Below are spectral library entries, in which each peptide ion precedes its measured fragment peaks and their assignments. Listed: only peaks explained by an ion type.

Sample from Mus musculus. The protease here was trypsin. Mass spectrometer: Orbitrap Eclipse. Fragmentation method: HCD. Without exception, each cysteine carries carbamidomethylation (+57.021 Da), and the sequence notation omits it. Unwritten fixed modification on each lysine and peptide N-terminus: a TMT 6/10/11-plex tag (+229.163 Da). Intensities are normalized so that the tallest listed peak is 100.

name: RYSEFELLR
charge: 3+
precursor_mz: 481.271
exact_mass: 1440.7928
ms2:
  112.087: 9  # immonium R-NH3
  120.081: 79  # immonium F
  136.076: 30  # immonium Y
  158.092: 24  # y1-NH3
  175.119: 100  # y1
  193.639: 18  # b1^2
  199.180: 11  # int LL-CO
  215.139: 7  # int EL-CO
  227.175: 6  # int LL
  230.170: 31  # intact tag
  243.134: 7  # int EL
  249.123: 12  # int EF-CO
  271.177: 23  # y2-NH3
  277.118: 21  # int EF
  288.203: 20  # y2
  318.687: 6  # b3^2
  383.208: 45  # b4^2
  384.261: 7  # y3-NH3
  390.202: 7  # int FEL
  401.287: 46  # y3
  456.743: 25  # b5^2
  512.319: 14  # y4-H2O
  521.264: 85  # b6^2
  530.330: 47  # y4
  532.308: 33  # b2-NH3
  577.806: 13  # b7^2
  619.340: 32  # b3-NH3
  677.398: 40  # y5
  748.383: 38  # b4-NH3
  765.409: 15  # b4
  788.430: 7  # y6-H2O
  806.440: 10  # y6
  893.472: 15  # y7
  895.450: 8  # b5-NH3
  912.477: 8  # b5
  1013.525: 19  # a6
  1024.493: 7  # b6-NH3
  1041.519: 32  # b6
  1056.535: 14  # y8
Match probability: 99%

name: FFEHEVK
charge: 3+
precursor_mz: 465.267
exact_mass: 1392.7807
ms2:
  110.071: 100  # immonium H
  120.081: 12  # immonium F
  230.170: 48  # intact tag
  239.114: 4  # int EH-CO
  249.098: 6  # int EH-H2O
  267.109: 8  # int EH
  349.244: 17  # a1
  359.249: 2  # y1-NH3
  371.227: 3  # y4^2
  376.276: 47  # y1
  377.239: 53  # b1
  386.703: 2  # b4-H2O^2
  395.708: 16  # b4^2
  396.152: 1  # int EHE
  414.177: 2  # int FEH
  460.230: 3  # b5^2
  475.344: 46  # y2
  496.312: 17  # a2
  524.307: 49  # b2
  586.377: 8  # y3-H2O
  604.387: 29  # y3
  625.355: 36  # a3
  635.340: 1  # b3-H2O
  653.350: 88  # b3
  741.446: 3  # y4
  762.414: 3  # a4
  790.408: 4  # b4
  919.451: 2  # b5
Match probability: 99%

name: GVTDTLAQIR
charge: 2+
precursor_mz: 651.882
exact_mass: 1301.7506
ms2:
  158.092: 25  # y1-NH3
  175.119: 70  # y1
  197.128: 8  # int TL-H2O
  200.103: 14  # int AQ
  215.139: 8  # int TL
  230.170: 76  # intact tag
  259.197: 9  # a1
  271.176: 21  # y2-NH3
  287.192: 39  # b1
  288.203: 13  # y2
  358.265: 26  # a2
  386.260: 23  # b2
  399.235: 9  # y3-NH3
  416.261: 9  # y3
  487.304: 14  # b3
  600.382: 11  # y5
  602.334: 92  # b4
  675.387: 12  # a5
  685.371: 22  # b5-H2O
  701.431: 100  # y6
  703.382: 85  # b5
  788.470: 19  # a6
  798.453: 9  # b6-H2O
  816.464: 57  # b6
  887.502: 48  # b7
  917.503: 26  # y8
  1015.561: 27  # b8
Match probability: 99%

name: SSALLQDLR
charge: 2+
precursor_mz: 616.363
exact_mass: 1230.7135
ms2:
  112.087: 1  # immonium R-NH3
  157.108: 1  # y1-H2O
  158.092: 7  # y1-NH3
  175.119: 28  # y1
  230.170: 23  # intact tag
  242.150: 2  # int LQ
  244.093: 3  # int QD
  271.176: 10  # y2-NH3
  272.160: 3  # int SAL
  288.203: 100  # y2
  317.202: 7  # b1
  357.177: 4  # int LQD
  376.239: 3  # a2
  386.203: 2  # y3-NH3
  386.223: 1  # b2-H2O
  403.230: 3  # y3
  404.234: 9  # b2
  447.276: 7  # a3
  457.261: 2  # b3-H2O
  475.271: 27  # b3
  514.262: 1  # y4-NH3
  531.288: 2  # y4
  560.360: 7  # a4
  588.355: 38  # b4
  607.358: 1  # parent-H2O^2
  644.372: 2  # y5
  673.445: 2  # a5
  701.439: 15  # b5
  757.456: 2  # y6
  801.504: 1  # a6
  828.494: 3  # y7
  829.497: 5  # b6
  915.525: 4  # y8
  926.512: 1  # b7-H2O
  927.497: 2  # b7-NH3
  944.524: 26  # b7
Match probability: 99%